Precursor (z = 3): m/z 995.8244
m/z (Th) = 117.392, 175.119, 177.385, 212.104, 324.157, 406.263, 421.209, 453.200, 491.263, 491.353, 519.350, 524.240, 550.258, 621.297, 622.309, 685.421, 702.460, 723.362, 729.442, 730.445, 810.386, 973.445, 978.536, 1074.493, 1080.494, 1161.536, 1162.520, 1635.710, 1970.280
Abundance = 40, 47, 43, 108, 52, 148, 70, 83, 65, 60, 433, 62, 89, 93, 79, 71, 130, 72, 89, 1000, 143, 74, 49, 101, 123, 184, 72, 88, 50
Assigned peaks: 175.12: y1, 212.10: internal PN, 324.16: internal PPE, 406.26: b1, 421.21: internal PPPE, 453.20: internal PPEE, 491.26: y5, 491.35: a2, 519.35: b2, 524.24: internal PPEEA, 622.31: y6, 730.45: b4, 810.39: y8, 973.45: y9, 1074.49: y10, 1161.54: y11, 1635.71: y16
Peptide call: [TMTpro]-TLPNPPPEEASTGTQSTYSTMGTASR
Est. probability: 90%
Not ruled out: none close
Chemical formula: C119[13C]7H202N32[15N]2O47S
Bonds covered: 11 of 25
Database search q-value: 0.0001
Observed mass: 2984.451 Da
Residues the ladder does not order: P3-N4, P5-A10, S11-Q15, S19-T20, G22-S25

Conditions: The sample was obtained from Mus musculus. Recorded for this sample: material: medial prefrontal cortex. Peptides were produced with trypsin as the protease. Acquired on Orbitrap Fusion Lumos.